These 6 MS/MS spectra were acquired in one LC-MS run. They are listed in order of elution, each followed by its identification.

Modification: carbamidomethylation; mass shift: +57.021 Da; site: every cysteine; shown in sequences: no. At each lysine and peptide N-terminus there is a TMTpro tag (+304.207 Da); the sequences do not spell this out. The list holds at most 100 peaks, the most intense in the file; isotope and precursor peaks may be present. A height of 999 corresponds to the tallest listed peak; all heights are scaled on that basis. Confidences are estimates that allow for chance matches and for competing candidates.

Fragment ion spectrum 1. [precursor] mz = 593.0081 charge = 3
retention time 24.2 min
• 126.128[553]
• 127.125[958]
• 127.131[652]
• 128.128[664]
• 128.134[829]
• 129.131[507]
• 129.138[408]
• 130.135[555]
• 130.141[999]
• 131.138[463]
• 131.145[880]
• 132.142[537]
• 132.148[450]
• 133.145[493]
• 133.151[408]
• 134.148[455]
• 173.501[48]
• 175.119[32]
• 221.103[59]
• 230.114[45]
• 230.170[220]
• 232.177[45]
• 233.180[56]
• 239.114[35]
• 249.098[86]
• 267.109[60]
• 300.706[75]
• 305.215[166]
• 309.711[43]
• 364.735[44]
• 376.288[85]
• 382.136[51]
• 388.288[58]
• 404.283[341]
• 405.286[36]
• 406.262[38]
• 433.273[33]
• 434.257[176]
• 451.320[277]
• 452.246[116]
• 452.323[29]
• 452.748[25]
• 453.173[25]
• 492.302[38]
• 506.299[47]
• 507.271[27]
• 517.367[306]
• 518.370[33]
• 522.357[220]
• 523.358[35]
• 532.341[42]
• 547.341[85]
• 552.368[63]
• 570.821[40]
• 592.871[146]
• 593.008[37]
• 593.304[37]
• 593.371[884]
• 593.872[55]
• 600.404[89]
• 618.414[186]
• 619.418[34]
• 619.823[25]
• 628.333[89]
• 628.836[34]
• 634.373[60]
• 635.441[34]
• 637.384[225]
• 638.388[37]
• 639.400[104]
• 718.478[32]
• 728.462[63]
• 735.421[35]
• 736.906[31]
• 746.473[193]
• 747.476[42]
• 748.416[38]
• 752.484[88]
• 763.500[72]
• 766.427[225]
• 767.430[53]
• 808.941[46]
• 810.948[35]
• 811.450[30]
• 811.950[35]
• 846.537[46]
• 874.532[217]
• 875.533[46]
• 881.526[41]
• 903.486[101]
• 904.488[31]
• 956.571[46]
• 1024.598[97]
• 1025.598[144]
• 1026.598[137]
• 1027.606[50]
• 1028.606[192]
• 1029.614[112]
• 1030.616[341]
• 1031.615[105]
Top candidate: VLTQQHEDAK
Estimated confidence: near certain
Modifications: only the fixed ones
Chemical formula: C65[13C]14H131N17[15N]4O24
Monoisotopic mass: 1776.0027 Da
Share of listed intensity explained: 77%
Backbone bonds with an ion: 9 of 9
Order not shown by the fragments: none
Peak assignments:
ion	m/z
tag reporter	126.13
tag reporter	127.13
tag reporter	127.13
tag reporter	128.13
tag reporter	128.13
tag reporter	129.13
tag reporter	129.14
tag reporter	130.14
tag reporter	130.14
tag reporter	131.14
tag reporter	131.15
tag reporter	132.14
tag reporter	132.15
tag reporter	133.15
tag reporter	133.15
tag reporter	134.15
internal TQ	230.11
internal HE-CO	239.11
internal HE-H2O	249.10
internal HE	267.11
cleaved tag	305.22
a1	376.29
internal HED	382.14
b1	404.28
b1 isotope	405.29
y1	451.32
y5 2+	452.25
y1 isotope	452.32
y5 2+ isotope	452.75
internal HEDA	453.17
b6 2+	506.30
y6-H2O 2+	507.27
b2	517.37
b2 isotope	518.37
y2	522.36
y2 isotope	523.36
b7 2+	570.82
precursor 3+	593.01
b3-H2O	600.40
b3	618.41
b3 isotope	619.42
b8-NH3 2+	619.82
b8 2+	628.33
b8 2+ isotope	628.84
y3	637.38
y3 isotope	638.39
a4	718.48
b4-H2O	728.46
b4	746.47
b4 isotope	747.48
y4-H2O	748.42
y4	766.43
y4 isotope	767.43
a5	846.54
b5	874.53
b5 isotope	875.53
y5	903.49
y5 isotope	904.49

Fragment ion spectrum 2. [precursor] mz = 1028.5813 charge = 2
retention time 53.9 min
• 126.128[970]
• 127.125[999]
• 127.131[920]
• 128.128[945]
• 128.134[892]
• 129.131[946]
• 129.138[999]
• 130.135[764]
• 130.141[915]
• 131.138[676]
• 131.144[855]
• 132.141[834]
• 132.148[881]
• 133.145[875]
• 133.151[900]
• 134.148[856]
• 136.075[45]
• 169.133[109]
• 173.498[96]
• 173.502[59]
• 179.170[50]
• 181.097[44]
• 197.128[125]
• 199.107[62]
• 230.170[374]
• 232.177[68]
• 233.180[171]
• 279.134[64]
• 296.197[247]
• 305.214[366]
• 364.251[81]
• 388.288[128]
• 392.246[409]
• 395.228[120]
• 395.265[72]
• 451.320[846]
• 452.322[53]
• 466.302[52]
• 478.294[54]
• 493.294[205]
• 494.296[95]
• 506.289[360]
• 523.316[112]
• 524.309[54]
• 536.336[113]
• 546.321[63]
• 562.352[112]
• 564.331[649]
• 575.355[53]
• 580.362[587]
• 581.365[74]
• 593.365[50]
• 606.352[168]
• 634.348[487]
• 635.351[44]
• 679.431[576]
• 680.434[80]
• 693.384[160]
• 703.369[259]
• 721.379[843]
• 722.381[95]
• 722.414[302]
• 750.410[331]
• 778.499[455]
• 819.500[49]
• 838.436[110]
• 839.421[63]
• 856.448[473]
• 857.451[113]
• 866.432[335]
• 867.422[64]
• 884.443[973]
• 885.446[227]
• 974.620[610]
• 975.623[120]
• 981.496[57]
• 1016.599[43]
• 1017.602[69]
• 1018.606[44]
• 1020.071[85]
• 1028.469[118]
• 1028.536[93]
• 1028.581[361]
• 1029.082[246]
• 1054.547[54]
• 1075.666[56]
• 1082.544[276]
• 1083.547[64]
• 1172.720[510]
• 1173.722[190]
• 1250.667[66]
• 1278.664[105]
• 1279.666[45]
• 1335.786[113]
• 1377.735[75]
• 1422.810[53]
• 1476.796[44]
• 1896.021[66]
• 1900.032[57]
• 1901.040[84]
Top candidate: SNQSYPTPVVVEK
Estimated confidence: near certain
Modifications: only the fixed ones
Chemical formula: C80[13C]14H152N18[15N]4O28
Monoisotopic mass: 2055.1498 Da
Share of listed intensity explained: 88%
Backbone bonds with an ion: 11 of 12
Order not shown by the fragments: P8-V9
Peak assignments:
ion	m/z
tag reporter	126.13
tag reporter	127.13
tag reporter	127.13
tag reporter	128.13
tag reporter	128.13
tag reporter	129.13
tag reporter	129.14
tag reporter	130.14
tag reporter	130.14
tag reporter	131.14
tag reporter	131.14
tag reporter	132.14
tag reporter	132.15
tag reporter	133.15
tag reporter	133.15
tag reporter	134.15
Y immonium	136.08
internal PV-CO	169.13
internal PT-H2O	181.10
internal PV	197.13
internal PT	199.11
internal PVV	296.20
cleaved tag	305.21
a1	364.25
b1	392.25
internal PTPV	395.23
internal PVVV	395.27
y1	451.32
y1 isotope	452.32
a2	478.29
internal PTPVV	494.30
b2	506.29
internal PVVVE	524.31
y2-H2O	562.35
y2	580.36
y2 isotope	581.37
internal PTPVVV	593.37
a3	606.35
b3	634.35
b3 isotope	635.35
y3	679.43
y3 isotope	680.43
a4	693.38
b4-H2O	703.37
b4	721.38
b4 isotope	722.38
y4	778.50
a5	856.45
a5 isotope	857.45
b5-H2O	866.43
b5-NH3	867.42
b5	884.44
b5 isotope	885.45
y6	974.62
y6 isotope	975.62
b6	981.50
precursor-NH3 2+	1020.07
precursor 2+	1028.58
precursor 2+ isotope	1029.08
a7	1054.55
y7	1075.67
b7	1082.54
b7 isotope	1083.55
y8	1172.72
y8 isotope	1173.72
a9	1250.67
b9	1278.66
b9 isotope	1279.67
y9	1335.79
b10	1377.74
y10	1422.81
b11	1476.80

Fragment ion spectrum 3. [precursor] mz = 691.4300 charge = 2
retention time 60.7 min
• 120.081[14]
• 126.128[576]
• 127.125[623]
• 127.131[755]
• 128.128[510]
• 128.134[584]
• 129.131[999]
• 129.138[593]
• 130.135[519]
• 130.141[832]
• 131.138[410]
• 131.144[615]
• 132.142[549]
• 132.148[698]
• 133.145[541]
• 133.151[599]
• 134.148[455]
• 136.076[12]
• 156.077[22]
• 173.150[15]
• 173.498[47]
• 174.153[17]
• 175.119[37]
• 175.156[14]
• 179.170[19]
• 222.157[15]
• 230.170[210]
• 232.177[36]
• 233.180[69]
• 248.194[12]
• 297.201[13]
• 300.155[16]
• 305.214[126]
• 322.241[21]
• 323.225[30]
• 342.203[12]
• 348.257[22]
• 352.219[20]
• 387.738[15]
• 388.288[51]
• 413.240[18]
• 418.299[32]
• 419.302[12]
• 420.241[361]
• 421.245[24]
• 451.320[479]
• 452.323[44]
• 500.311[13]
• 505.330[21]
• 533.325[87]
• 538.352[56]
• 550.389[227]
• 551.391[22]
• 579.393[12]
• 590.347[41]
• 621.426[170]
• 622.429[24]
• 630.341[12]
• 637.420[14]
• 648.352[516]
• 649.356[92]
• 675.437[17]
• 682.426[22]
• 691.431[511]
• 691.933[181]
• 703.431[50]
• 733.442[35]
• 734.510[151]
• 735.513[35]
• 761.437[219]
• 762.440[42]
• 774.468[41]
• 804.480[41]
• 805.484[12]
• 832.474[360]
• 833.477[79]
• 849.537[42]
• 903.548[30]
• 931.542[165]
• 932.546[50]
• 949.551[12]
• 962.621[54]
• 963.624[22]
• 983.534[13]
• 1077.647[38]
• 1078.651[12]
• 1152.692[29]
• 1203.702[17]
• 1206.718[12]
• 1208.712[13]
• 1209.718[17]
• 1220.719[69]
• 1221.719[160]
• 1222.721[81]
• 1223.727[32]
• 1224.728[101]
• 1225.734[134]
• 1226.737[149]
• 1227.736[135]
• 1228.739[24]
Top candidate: DLDLAVK
Estimated confidence: near certain
Modifications: only the fixed ones
Chemical formula: C50[13C]14H110N10[15N]4O18
Monoisotopic mass: 1380.8474 Da
Share of listed intensity explained: 87%
Backbone bonds with an ion: 6 of 6
Order not shown by the fragments: none
Peak assignments:
ion	m/z
tag reporter	126.13
tag reporter	127.13
tag reporter	127.13
tag reporter	128.13
tag reporter	128.13
tag reporter	129.13
tag reporter	129.14
tag reporter	130.14
tag reporter	130.14
tag reporter	131.14
tag reporter	131.14
tag reporter	132.14
tag reporter	132.15
tag reporter	133.15
tag reporter	133.15
tag reporter	134.15
internal DLA	300.16
cleaved tag	305.21
internal LDL	342.20
internal LDLA	413.24
b1	420.24
b1 isotope	421.25
y1	451.32
y1 isotope	452.32
a2	505.33
b2	533.33
y2	550.39
y2 isotope	551.39
y3	621.43
y3 isotope	622.43
b3-H2O	630.34
b3	648.35
b3 isotope	649.36
precursor-H2O 2+	682.43
precursor 2+	691.43
precursor 2+ isotope	691.93
a4	733.44
y4	734.51
y4 isotope	735.51
b4	761.44
b4 isotope	762.44
a5	804.48
a5 isotope	805.48
b5	832.47
b5 isotope	833.48
y5	849.54
a6	903.55
b6	931.54
b6 isotope	932.55
y6	962.62
y6 isotope	963.62

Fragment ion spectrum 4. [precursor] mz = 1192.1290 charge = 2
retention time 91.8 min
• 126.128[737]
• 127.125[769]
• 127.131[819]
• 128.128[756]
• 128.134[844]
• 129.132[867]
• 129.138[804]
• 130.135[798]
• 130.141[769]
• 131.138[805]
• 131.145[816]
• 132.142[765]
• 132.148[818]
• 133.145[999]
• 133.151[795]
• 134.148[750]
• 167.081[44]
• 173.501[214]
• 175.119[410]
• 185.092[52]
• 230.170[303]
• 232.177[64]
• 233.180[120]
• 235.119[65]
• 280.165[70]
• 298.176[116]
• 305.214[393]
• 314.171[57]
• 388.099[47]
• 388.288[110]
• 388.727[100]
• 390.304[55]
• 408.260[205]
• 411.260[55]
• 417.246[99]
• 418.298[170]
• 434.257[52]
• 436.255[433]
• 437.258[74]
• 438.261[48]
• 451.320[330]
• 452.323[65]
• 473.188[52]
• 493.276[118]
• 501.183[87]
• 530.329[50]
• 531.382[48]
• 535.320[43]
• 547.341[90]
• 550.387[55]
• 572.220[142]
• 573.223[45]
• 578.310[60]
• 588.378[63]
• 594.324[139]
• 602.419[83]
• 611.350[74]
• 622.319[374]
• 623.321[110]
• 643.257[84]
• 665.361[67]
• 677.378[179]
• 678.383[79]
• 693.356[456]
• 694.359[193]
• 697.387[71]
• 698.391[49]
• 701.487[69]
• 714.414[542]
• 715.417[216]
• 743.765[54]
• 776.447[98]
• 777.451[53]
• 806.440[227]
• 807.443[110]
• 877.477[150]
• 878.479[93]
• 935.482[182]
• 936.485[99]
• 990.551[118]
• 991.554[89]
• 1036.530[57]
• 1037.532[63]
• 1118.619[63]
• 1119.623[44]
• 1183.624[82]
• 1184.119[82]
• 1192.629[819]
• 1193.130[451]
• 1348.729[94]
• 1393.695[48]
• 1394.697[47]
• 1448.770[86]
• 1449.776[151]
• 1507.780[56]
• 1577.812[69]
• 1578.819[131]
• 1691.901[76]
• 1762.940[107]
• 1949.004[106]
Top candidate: MGEAIETTQQLYPSLLER
Estimated confidence: near certain
Modifications: only the fixed ones
Chemical formula: C98[13C]7H172N24[15N]2O34S
Monoisotopic mass: 2382.2426 Da
Share of listed intensity explained: 79%
Backbone bonds with an ion: 14 of 17
Order not shown by the fragments: T8-Q9, P13-S14, L16-E17
Peak assignments:
ion	m/z
tag reporter	126.13
tag reporter	127.13
tag reporter	127.13
tag reporter	128.13
tag reporter	128.13
tag reporter	129.13
tag reporter	129.14
tag reporter	130.14
tag reporter	130.14
tag reporter	131.14
tag reporter	131.15
tag reporter	132.14
tag reporter	132.15
tag reporter	133.15
tag reporter	133.15
tag reporter	134.15
internal PS-H2O	167.08
y1	175.12
internal PS	185.09
internal PSL-H2O	280.17
internal PSL	298.18
cleaved tag	305.21
internal EAI	314.17
a1	408.26
internal PSLL	411.26
y3	417.25
b1	436.26
b1 isotope	437.26
b2	493.28
y4	530.33
a3	594.32
b3	622.32
b3 isotope	623.32
y11-H2O 2+	665.36
b4	693.36
b4 isotope	694.36
y6-NH3	697.39
y6-NH3 isotope	698.39
y6	714.41
y6 isotope	715.42
b5	806.44
b5 isotope	807.44
y7	877.48
y7 isotope	878.48
b6	935.48
b6 isotope	936.49
b7	1036.53
b7 isotope	1037.53
y9	1118.62
y9 isotope	1119.62
precursor-NH3 2+	1183.62
precursor-NH3 2+ isotope	1184.12
b10	1393.70
b10 isotope	1394.70
y12	1448.77
y12 isotope	1449.78
y13	1577.81
y13 isotope	1578.82
b15-H2O	1949.00

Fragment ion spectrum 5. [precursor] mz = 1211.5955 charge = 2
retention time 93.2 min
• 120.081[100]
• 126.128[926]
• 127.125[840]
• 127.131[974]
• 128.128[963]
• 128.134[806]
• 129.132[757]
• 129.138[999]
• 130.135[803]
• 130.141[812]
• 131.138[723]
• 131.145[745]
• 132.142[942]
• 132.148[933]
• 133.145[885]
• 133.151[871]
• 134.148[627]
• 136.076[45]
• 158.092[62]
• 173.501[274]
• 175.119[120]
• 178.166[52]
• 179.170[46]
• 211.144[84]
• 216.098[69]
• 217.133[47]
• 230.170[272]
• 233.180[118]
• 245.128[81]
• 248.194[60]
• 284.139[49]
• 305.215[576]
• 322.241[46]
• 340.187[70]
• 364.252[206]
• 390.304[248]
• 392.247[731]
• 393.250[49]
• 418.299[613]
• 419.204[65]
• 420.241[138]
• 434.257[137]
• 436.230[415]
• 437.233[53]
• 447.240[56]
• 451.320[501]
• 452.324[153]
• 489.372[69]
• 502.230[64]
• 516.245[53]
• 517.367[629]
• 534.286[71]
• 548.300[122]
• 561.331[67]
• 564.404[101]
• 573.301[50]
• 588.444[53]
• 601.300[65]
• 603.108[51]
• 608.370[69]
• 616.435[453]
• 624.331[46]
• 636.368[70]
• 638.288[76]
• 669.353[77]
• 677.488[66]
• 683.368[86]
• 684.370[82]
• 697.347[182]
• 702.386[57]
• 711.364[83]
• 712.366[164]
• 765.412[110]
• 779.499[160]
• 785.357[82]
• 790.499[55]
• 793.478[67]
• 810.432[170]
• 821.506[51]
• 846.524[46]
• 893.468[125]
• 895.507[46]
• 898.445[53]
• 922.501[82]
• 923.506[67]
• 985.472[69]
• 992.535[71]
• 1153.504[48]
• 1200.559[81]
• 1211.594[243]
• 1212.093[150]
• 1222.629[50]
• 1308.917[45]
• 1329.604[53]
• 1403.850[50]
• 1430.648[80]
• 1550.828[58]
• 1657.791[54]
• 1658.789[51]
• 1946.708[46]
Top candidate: SPFEGAVTESQSLFSDNFR
Estimated confidence: near certain
Modifications: only the fixed ones
Chemical formula: C101[13C]7H161N25[15N]2O36
Monoisotopic mass: 2421.1773 Da
Share of listed intensity explained: 72%
Backbone bonds with an ion: 13 of 18
Order not shown by the fragments: P2-F3, G5-A6, S10-Q11, S15-D16, N17-F18
Peak assignments:
ion	m/z
F immonium	120.08
tag reporter	126.13
tag reporter	127.13
tag reporter	127.13
tag reporter	128.13
tag reporter	128.13
tag reporter	129.13
tag reporter	129.14
tag reporter	130.14
tag reporter	130.14
tag reporter	131.14
tag reporter	131.15
tag reporter	132.14
tag reporter	132.15
tag reporter	133.15
tag reporter	133.15
tag reporter	134.15
y1-NH3	158.09
y1	175.12
cleaved tag	305.22
a1	364.25
b1	392.25
b1 isotope	393.25
y3-NH3	419.20
y3	436.23
y3 isotope	437.23
internal PFEGA	502.23
internal PFEGAV	601.30
a3	608.37
b3	636.37
y5	638.29
b4	765.41
y6	785.36
b6	893.47
y7	898.45
y8	985.47
b7	992.54
y10	1200.56
precursor 2+	1211.59
precursor 2+ isotope	1212.09
b9	1222.63
y11	1329.60
y12	1430.65
y15	1657.79
y15 isotope	1658.79

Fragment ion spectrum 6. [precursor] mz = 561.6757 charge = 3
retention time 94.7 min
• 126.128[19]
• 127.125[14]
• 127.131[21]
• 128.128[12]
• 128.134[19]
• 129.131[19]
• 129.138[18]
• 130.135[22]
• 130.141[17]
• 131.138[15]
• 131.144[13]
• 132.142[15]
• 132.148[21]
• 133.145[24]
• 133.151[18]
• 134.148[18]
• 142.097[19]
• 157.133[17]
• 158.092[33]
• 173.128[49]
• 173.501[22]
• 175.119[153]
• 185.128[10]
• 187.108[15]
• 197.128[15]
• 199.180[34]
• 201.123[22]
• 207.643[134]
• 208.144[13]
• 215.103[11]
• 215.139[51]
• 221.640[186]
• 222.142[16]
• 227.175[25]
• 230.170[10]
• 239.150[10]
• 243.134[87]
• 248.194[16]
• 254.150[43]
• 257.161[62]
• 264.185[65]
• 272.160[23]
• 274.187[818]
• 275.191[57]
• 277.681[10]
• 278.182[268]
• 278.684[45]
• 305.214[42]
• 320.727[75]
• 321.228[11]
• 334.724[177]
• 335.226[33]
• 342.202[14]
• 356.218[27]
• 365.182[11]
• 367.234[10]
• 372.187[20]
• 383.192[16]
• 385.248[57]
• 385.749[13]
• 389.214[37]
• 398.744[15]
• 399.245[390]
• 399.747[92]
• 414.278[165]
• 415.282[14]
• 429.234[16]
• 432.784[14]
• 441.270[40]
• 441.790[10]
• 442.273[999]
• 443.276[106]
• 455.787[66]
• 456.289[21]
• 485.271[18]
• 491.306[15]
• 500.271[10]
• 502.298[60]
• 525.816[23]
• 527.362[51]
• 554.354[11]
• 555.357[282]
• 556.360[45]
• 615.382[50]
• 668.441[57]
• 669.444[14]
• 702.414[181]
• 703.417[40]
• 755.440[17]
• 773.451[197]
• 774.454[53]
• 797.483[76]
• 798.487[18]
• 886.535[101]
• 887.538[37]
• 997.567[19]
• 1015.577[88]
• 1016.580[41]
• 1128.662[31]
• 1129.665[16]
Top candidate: HILELASILDVR
Estimated confidence: near certain
Modifications: only the fixed ones
Chemical formula: C70[13C]7H132N18[15N]2O21
Monoisotopic mass: 1682.0051 Da
Share of listed intensity explained: 91%
Backbone bonds with an ion: 11 of 11
Order not shown by the fragments: none
Peak assignments:
ion	m/z
tag reporter	126.13
tag reporter	127.13
tag reporter	127.13
tag reporter	128.13
tag reporter	128.13
tag reporter	129.13
tag reporter	129.14
tag reporter	130.14
tag reporter	130.14
tag reporter	131.14
tag reporter	131.14
tag reporter	132.14
tag reporter	132.15
tag reporter	133.15
tag reporter	133.15
tag reporter	134.15
internal LA-CO	157.13
y1-NH3	158.09
internal SI-CO	173.13
y1	175.12
internal LA	185.13
internal DV-CO	187.11
internal IL-CO	199.18
internal SI	201.12
internal DV	215.10
internal LE-CO	215.14
b1 2+	221.64
b1 2+ isotope	222.14
internal IL	227.18
internal LE	243.13
internal LAS-H2O	254.15
y2-NH3	257.16
internal LAS	272.16
y2	274.19
y2 isotope	275.19
b2 2+	278.18
b2 2+ isotope	278.68
cleaved tag	305.21
b3 2+	334.72
b3 2+ isotope	335.23
internal ILD	342.20
internal ILE	356.22
y3-NH3	372.19
y3	389.21
b4 2+	399.25
b4 2+ isotope	399.75
a1	414.28
a1 isotope	415.28
internal SILD	429.23
internal ILDV	441.27
b1	442.27
b1 isotope	443.28
b5 2+	455.79
b5 2+ isotope	456.29
y4-NH3	485.27
b6 2+	491.31
y4	502.30
b7-H2O 2+	525.82
a2	527.36
b2	555.36
b2 isotope	556.36
y5	615.38
b3	668.44
b3 isotope	669.44
y6	702.41
y6 isotope	703.42
y7-H2O	755.44
y7	773.45
y7 isotope	774.45
b4	797.48
b4 isotope	798.49
y8	886.54
y8 isotope	887.54
y9-H2O	997.57
y9	1015.58
y9 isotope	1016.58
y10	1128.66
y10 isotope	1129.67

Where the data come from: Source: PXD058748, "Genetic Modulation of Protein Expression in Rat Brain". Organism(s): Rattus norvegicus. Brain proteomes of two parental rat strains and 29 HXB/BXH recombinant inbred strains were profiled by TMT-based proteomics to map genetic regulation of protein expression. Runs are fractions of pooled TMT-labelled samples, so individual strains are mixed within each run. Whole brain lysed in urea, Lys-C and trypsin digestion, 11-plex or 16-plex TMT labelling, offline basic reversed-phase fractionation, acidic LC-MS/MS on Orbitrap Fusion. The sample: material: whole brain. Peptides were produced with trypsin as the protease. These are HCD spectra acquired on Orbitrap Fusion.